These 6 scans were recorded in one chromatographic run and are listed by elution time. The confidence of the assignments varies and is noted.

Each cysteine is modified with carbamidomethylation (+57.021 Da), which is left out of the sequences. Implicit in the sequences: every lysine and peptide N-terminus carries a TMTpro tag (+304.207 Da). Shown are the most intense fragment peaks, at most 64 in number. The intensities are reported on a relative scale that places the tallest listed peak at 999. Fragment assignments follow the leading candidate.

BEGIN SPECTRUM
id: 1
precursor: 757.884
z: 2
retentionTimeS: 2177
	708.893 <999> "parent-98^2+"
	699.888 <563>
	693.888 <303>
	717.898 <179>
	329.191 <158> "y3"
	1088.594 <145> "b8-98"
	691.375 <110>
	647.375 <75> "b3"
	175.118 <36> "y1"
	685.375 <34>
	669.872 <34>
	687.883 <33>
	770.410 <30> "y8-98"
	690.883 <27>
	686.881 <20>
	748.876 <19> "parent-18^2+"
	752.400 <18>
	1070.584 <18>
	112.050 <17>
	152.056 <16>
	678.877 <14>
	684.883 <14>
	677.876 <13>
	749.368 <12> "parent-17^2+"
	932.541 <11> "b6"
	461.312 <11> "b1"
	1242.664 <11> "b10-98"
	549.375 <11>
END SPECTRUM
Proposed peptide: RADALTSS(ph)PGR (0.90); alternatively RADALTS(ph)SPGR (0.10)
The doubt is over which residue is modified.

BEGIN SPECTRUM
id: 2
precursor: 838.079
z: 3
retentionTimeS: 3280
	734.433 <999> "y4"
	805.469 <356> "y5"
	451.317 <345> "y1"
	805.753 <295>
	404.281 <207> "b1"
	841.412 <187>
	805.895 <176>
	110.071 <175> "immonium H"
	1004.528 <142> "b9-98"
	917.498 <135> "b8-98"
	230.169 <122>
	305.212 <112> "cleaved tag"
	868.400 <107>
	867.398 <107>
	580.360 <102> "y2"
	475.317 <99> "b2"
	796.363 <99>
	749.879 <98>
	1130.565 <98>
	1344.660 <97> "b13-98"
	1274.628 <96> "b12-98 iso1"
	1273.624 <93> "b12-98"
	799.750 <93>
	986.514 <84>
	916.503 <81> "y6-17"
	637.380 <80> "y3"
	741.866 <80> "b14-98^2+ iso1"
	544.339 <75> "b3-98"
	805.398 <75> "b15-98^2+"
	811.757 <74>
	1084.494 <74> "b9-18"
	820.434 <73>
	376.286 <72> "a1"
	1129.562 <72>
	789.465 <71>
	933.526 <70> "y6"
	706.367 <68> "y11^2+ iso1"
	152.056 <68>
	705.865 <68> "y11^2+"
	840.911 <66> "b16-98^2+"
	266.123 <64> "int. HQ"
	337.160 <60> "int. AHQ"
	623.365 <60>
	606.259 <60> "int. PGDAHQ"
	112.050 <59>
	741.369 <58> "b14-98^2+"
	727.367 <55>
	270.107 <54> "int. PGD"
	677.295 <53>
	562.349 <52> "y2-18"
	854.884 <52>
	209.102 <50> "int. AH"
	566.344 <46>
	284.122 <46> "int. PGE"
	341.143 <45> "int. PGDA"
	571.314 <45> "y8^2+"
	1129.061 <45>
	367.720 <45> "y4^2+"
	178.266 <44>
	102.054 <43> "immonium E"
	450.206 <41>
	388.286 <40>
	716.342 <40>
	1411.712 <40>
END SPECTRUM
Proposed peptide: VAS(ph)TGSGASPGDAHQAPGEK (0.50); alternatively VAST(ph)GSGASPGDAHQAPGEK (0.30); alternatively VASTGS(ph)GASPGDAHQAPGEK (0.20)
The doubt is over which residue is modified.

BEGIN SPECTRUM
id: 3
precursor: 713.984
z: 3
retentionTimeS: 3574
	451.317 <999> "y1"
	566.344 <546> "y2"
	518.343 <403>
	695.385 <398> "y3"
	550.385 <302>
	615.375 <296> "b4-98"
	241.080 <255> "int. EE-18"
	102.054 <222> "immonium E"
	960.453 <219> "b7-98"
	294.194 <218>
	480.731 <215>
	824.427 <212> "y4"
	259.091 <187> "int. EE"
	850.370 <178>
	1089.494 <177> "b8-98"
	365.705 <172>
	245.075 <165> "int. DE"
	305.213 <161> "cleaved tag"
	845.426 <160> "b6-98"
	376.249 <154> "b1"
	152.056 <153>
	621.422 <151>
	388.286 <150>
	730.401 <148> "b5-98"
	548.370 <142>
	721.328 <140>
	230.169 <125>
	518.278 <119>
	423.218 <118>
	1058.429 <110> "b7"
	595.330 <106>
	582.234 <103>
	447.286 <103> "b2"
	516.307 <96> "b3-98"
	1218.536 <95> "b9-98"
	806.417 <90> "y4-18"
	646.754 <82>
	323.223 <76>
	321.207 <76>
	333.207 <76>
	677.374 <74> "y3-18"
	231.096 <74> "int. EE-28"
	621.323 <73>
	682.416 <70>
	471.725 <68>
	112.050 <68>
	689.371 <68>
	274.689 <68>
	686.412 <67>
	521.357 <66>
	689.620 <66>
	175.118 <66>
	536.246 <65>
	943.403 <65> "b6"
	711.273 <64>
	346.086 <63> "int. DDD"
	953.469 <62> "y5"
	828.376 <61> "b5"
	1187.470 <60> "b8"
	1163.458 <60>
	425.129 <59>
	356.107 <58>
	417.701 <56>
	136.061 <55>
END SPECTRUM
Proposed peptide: AAS(ph)VDDDEEEEDK (0.99)

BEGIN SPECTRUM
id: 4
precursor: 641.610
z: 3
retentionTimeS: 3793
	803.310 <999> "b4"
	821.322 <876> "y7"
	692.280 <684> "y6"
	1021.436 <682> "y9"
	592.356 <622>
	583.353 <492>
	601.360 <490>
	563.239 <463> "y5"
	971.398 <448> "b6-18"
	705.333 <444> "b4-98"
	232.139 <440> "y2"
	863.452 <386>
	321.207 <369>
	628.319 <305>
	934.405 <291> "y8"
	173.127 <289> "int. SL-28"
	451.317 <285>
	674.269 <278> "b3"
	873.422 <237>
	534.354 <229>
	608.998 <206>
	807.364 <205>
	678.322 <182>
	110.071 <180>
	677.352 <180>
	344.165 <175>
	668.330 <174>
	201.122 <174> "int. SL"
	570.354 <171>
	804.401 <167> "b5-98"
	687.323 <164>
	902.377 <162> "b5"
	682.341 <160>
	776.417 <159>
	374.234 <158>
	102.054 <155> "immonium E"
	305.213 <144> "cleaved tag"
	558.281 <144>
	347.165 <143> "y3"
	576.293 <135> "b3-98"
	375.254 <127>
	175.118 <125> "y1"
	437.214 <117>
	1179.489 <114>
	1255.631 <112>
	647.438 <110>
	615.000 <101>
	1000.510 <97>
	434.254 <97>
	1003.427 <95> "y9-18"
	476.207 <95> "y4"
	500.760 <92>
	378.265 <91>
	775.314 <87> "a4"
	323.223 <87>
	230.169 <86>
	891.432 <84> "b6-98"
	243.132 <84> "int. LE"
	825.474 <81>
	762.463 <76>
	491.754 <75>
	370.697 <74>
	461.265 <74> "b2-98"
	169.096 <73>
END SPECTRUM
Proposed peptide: S(ph)SDEVSLEESEDGR (0.75); alternatively SS(ph)DEVSLEESEDGR (0.25)
The doubt is over which residue is modified.

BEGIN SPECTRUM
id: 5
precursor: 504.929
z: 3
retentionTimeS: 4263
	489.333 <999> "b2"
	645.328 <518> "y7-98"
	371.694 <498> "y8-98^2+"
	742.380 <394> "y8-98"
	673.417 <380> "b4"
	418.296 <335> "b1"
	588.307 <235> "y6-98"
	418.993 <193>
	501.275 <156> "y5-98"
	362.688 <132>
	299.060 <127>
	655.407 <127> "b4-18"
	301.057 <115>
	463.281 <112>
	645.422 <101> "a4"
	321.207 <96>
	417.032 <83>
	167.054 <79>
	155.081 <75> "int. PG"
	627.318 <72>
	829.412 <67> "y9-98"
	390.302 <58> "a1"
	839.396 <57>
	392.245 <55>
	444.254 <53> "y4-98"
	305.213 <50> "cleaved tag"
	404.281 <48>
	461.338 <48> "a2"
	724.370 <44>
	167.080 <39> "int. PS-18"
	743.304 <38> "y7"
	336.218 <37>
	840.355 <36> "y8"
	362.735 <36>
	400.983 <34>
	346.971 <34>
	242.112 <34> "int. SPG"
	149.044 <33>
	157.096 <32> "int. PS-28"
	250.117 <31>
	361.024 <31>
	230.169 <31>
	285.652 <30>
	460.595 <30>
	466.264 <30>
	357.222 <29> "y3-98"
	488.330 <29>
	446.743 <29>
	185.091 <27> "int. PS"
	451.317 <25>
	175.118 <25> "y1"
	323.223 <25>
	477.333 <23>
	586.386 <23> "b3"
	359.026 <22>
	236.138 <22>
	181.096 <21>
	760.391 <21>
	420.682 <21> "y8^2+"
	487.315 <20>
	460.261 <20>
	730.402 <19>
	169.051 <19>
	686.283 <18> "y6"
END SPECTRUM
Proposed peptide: LAPSPGSGSLS(ph)R (0.65); alternatively LAPSPGSGS(ph)LSR (0.30)
The doubt is over which residue is modified.

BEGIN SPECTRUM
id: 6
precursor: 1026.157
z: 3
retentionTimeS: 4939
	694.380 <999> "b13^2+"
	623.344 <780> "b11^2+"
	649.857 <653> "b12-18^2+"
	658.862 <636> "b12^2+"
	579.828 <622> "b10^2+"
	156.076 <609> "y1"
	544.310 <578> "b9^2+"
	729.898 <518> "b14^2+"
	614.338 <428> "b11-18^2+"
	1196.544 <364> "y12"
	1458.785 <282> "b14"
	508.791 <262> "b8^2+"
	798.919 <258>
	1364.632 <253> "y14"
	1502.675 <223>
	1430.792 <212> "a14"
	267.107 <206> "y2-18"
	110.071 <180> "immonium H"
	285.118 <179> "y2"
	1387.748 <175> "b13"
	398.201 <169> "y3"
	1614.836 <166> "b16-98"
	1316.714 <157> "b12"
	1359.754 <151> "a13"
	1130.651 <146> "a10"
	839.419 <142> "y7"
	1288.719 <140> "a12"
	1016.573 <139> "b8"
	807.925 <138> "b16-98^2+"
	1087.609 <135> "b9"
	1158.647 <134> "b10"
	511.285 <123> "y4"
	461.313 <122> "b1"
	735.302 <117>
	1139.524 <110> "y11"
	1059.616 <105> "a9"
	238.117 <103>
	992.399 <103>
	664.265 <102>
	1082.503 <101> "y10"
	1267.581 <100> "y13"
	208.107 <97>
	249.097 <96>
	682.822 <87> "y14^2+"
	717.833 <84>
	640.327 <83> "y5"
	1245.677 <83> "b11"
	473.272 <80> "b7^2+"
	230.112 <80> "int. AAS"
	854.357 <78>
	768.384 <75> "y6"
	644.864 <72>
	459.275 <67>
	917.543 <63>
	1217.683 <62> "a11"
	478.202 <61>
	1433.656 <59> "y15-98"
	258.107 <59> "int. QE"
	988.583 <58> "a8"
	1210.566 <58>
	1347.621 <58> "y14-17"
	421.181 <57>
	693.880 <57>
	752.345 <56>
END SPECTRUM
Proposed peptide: RPAASSAAAASAAASS(ph)PAGGGGEAQELLEH (0.95)

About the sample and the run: TMT-labelled peptides enriched for phosphopeptides (pS/pT/pY), fractionated, analysed by LC-MS with a 180 min gradient. Experimental condition: fraction: 1. Protein cleavage by trypsin. The spectra were recorded with HCD fragmentation.